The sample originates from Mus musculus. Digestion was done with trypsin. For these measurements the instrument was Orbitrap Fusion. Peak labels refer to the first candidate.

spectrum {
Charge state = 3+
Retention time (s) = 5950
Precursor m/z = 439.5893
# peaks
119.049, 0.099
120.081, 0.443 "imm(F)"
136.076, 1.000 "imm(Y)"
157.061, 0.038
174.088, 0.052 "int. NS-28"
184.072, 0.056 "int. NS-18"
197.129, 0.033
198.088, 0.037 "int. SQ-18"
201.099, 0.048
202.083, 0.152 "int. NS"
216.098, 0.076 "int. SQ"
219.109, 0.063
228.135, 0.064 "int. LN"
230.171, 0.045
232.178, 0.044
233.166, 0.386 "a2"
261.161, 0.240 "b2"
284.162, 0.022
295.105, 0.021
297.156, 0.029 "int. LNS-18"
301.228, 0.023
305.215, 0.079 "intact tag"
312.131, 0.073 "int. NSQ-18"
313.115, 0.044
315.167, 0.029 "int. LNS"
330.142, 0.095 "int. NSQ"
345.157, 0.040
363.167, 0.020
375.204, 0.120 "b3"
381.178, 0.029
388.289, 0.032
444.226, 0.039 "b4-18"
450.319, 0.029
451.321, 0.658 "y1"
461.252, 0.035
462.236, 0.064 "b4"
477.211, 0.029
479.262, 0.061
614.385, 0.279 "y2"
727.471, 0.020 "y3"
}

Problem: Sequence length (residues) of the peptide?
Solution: 8 residues in total.

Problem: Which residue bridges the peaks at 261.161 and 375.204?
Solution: The gap amounts to 114.043; the matching residue is asparagine (N) at residue mass 114.043.

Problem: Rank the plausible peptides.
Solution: FLNSQIYK[TMTpro]
Confidence: secure
Other possibilities: nothing close

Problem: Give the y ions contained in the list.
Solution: y1, y2 and y3.

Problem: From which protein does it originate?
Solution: Regulator of G-protein signaling 17 (Rgs17, Q9QZB0), residues 190 to 197.

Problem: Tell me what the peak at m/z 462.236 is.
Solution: The peak at m/z 462.236 is assigned to b4, which represents the first 4 residues (FLNS), charge 1+.